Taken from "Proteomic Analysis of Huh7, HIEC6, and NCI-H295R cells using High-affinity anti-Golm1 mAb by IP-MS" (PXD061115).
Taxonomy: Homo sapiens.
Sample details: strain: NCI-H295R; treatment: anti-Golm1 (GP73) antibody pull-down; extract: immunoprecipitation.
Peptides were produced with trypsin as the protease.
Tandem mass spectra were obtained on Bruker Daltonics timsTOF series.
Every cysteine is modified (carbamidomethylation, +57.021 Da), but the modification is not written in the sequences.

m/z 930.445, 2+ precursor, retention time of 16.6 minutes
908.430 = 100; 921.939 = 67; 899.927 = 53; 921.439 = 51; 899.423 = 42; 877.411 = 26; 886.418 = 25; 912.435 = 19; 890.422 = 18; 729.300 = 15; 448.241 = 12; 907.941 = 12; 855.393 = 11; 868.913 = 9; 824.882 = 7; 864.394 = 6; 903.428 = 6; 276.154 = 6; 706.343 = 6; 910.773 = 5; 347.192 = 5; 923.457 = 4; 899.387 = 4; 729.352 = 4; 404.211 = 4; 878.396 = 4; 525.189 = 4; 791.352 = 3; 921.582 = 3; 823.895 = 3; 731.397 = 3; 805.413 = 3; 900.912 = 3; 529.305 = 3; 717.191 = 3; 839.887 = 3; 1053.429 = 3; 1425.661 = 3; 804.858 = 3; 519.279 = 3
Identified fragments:
y2	276.154
y3	347.192
y4	448.241
y5	519.279
b5	529.305
y7	729.300
b7	731.397
y9	899.423
prec-H2O++	921.439
prec-NH3++	921.939
Call: TLKGETTTEAVDAATAEK + an aluminium ion in place of three protons (+23.958 Da) (site open) (prob. 0.40) / another sequence or form (prob. 0.60)
Measured neutral mass: 1858.875 Da